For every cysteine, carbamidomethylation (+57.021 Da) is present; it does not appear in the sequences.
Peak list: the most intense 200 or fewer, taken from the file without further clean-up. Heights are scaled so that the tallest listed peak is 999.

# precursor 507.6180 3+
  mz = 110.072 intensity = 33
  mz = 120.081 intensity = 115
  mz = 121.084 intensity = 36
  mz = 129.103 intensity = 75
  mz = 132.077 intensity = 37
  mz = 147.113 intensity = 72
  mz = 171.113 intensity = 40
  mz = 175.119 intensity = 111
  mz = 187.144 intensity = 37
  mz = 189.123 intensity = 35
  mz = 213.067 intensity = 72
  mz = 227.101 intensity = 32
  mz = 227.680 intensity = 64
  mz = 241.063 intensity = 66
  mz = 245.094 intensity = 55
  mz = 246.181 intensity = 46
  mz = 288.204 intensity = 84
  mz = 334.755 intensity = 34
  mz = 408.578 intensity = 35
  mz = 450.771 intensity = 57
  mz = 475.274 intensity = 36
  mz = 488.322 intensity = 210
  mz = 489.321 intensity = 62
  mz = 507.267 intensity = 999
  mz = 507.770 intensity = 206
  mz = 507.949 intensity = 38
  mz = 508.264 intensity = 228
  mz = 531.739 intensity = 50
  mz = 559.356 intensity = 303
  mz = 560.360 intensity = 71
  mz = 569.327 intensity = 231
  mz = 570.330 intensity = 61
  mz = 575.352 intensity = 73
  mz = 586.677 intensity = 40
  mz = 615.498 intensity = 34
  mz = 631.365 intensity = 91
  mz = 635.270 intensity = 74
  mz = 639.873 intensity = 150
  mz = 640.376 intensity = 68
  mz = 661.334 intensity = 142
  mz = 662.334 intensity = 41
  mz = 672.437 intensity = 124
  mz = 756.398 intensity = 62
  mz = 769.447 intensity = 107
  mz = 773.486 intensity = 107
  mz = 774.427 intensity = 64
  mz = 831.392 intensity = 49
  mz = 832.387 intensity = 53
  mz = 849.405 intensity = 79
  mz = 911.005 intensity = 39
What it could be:
1. NQEQLLTLASILR plus a sodium ion in place of a proton (+21.982 Da), site not determined (confidence 90%)
Source protein: Heme-binding protein 2 (HEBP2, Q9Y5Z4)
Position in protein: 151-163
Species: Homo sapiens
Peaks accounted for: {"175.119": "y(1)", "288.204": "y(2)", "488.322": "y(4)", "489.321": "y(4) M+1", "559.356": "y(5)", "560.360": "y(5) M+1", "631.365": "y(11)-NH3 2+", "635.270": "b(5)", "639.873": "y(11) 2+", "640.376": "y(11) 2+ M+1", "672.437": "y(6)", "773.486": "y(7)", "831.392": "b(7)-H2O", "832.387": "b(7)-NH3", "849.405": "b(7)"}

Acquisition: The material is from Homo sapiens. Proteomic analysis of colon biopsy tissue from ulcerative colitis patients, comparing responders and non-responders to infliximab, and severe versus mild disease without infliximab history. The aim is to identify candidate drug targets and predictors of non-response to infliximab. Conditions of this sample: material: colon biopsy tissue; clinical group: severe ulcerative colitis; treatment: none (no infliximab history). Cleavage enzyme: trypsin. For these measurements the instrument was Orbitrap Exploris 480 and fragmentation was done by HCD.